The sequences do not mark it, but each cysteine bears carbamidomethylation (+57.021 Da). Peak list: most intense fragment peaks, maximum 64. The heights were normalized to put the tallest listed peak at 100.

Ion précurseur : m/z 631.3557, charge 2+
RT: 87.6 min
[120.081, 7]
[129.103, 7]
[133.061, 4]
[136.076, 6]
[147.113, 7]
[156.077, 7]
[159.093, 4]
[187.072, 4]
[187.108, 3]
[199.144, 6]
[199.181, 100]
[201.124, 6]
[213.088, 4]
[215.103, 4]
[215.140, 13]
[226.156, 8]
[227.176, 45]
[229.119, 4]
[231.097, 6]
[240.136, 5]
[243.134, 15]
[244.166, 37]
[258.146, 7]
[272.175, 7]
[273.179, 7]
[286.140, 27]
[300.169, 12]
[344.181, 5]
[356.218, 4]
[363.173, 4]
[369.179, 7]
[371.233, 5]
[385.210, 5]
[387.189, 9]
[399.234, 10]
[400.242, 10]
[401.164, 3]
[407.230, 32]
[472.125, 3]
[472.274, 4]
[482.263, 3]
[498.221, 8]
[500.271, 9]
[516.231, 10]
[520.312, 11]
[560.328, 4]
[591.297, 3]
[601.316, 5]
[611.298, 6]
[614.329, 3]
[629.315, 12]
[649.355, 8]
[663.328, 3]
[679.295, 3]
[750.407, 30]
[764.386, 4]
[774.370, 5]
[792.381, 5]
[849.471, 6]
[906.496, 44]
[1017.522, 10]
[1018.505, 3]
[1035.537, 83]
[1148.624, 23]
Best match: ILEGVTEIYPK
Assignment confidence: almost certain
Other candidates: none
Modified residues: none
Elemental formula: C59H96N12O18
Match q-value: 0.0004
Taxon: Danio rerio
Measured neutral mass: 1260.697 Da
Peptide ends: one end was not made by the enzyme
Marked peaks:
a(2): 199.181
y(9): 1035.537
b(2): 227.176
y(8): 906.496
y(2): 244.166
y(3): 407.230
y(6): 750.407
internal EGV: 286.140
y(10): 1148.624
internal LE: 243.134
internal LE-28: 215.140
y(4): 520.312
y(9)-18: 1017.522
internal EGVT: 387.189
y(5): 649.355
y(2)-18: 226.156
y(1)-18: 129.103
internal GVT: 258.146
y(1): 147.113
y(7): 849.471
internal VT: 201.124
internal TE: 231.097
immonium Y: 136.076
internal GVT-18: 240.136
internal TEI: 344.181
internal EG: 187.072
b(3): 356.218
internal TE-18: 213.088
y(9)-17: 1018.505

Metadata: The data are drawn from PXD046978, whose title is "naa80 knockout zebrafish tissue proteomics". The sample analysed here came from Danio rerio. Experimental condition: material: gut; genotype: wild type. The protein sample was treated with trypsin for digestion. Measured on Orbitrap Exploris 480 (HCD).